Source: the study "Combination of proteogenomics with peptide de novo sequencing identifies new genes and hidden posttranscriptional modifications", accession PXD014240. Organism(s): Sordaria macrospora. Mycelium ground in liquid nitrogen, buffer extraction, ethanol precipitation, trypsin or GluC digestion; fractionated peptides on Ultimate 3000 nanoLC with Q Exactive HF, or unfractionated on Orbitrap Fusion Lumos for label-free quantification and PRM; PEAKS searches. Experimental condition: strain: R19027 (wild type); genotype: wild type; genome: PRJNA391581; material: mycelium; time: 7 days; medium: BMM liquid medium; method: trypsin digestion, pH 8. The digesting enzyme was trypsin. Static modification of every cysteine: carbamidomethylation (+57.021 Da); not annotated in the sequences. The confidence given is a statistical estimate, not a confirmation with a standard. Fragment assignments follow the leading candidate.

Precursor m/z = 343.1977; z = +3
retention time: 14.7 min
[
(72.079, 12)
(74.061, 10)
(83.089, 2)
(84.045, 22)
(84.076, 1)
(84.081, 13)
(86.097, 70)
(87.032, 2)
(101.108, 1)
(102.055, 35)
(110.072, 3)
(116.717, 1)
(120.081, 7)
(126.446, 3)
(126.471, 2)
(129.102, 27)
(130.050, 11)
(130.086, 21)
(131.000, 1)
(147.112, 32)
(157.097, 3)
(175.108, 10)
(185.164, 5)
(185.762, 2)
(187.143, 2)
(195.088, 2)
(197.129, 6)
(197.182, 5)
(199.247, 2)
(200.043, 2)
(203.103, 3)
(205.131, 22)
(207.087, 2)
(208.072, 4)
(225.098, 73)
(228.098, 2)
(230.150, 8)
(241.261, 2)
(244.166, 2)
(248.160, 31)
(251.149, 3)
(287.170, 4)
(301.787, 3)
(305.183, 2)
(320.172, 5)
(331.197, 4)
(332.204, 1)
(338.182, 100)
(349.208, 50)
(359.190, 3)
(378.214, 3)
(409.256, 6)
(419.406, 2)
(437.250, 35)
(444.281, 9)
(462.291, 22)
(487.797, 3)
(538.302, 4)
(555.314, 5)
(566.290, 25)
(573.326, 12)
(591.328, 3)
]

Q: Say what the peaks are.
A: 147.112 [y1 +K], 74.061 [y1++], 248.160 [y2 +T], 349.208 [y3 +T], 175.108 [y3++], 462.291 [y4 +L], 591.328 [y5 +E], 225.098 [b2 +SH], 338.182 [b3 +L], 437.250 [b4 +V], 566.290 [b5 +E], 129.102 [y1-H2O], 130.086 [y1-NH3], 230.150 [y2-H2O], 331.197 [y3-H2O], 444.281 [y4-H2O], 573.326 [y5-H2O], 207.087 [b2-H2O], 320.172 [b3-H2O], 409.256 [a4], 538.302 [a5], 203.103 [TT internal], 251.149 [HL internal], 72.079 [Imm-V], 84.045 [Imm-E-H2O], 84.081 [Imm-K-NH3], 86.097 [Imm-L/I], 101.108 [Imm-K], 102.055 [Imm-E], 110.072 [Imm-H]

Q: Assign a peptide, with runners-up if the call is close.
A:
1. SHLVELTTK (confident)